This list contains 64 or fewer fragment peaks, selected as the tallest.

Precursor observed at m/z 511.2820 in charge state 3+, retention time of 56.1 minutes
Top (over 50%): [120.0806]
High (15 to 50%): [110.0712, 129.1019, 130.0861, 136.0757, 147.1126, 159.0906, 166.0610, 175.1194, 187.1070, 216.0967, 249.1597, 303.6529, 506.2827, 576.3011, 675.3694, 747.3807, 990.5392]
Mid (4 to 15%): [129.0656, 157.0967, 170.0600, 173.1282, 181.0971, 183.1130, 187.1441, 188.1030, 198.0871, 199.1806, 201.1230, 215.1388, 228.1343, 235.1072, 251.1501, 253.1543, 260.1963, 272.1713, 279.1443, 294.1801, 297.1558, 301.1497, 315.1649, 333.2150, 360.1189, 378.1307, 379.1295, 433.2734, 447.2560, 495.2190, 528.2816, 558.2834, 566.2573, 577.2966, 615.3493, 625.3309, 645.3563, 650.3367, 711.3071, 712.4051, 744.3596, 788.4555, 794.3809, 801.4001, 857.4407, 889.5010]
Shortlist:
* AGVNTVTTLVENK[+58.0055]K - moderate
Matched peaks: y1 147.1126, y2 333.2150, y3 447.2560, y4 576.3011, y5 675.3694, y6 788.4555, y7 889.5010, y8 990.5392, b2 129.0656, b3 228.1343, y1-H2O 129.1019, y1-NH3 130.0861, y4-H2O 558.2834, b7-H2O 625.3309

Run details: Organisms in this study: Caenorhabditis elegans and Homo sapiens. Digest: trypsin. The instrument in this experiment was Q Exactive HF; ions were fragmented by HCD.